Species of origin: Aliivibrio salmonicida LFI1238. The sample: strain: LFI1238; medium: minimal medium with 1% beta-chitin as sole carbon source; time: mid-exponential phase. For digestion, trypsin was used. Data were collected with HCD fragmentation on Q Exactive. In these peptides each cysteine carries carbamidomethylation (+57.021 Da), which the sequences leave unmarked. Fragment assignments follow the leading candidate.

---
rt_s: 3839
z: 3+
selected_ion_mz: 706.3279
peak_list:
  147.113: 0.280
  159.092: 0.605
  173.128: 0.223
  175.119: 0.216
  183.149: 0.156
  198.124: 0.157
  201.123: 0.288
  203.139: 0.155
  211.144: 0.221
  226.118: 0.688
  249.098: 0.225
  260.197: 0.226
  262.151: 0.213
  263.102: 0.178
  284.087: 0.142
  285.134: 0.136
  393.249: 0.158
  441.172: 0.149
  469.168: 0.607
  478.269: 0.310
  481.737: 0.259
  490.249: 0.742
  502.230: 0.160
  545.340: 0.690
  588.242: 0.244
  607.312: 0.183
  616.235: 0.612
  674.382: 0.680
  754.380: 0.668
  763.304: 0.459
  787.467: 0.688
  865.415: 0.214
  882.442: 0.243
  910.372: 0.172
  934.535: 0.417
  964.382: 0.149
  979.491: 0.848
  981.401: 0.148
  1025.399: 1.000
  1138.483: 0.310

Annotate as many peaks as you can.
147.113 [y1] | 260.197 [y2] | 478.269 [y4] | 607.312 [y5] | 754.380 [y6] | 882.442 [y7] | 979.491 [y8] | 490.249 [y8++] | 469.168 [b4] | 616.235 [b5] | 763.304 [b6] | 910.372 [b7] | 1025.399 [b8] | 1138.483 [b9] | 865.415 [y7-NH3] | 481.737 [y8-NH3++] | 441.172 [a4] | 588.242 [a5] | 183.149 [internal LP-CO] | 198.124 [internal PQ-CO] | 211.144 [internal LP] | 226.118 [internal PQ] | 263.102 [internal FD] | 285.134 [internal HF] | 502.230 [internal PQFE]

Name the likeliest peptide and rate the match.
- DSEHFFFDLPQFESMLK - 0.99

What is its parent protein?
Methionine--tRNA ligase (metG, B6EIY5), residues 187 to 203.

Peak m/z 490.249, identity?
The ion at m/z 490.249 is y8++, corresponding to the last 8 residues (PQFESMLK), charge 2+.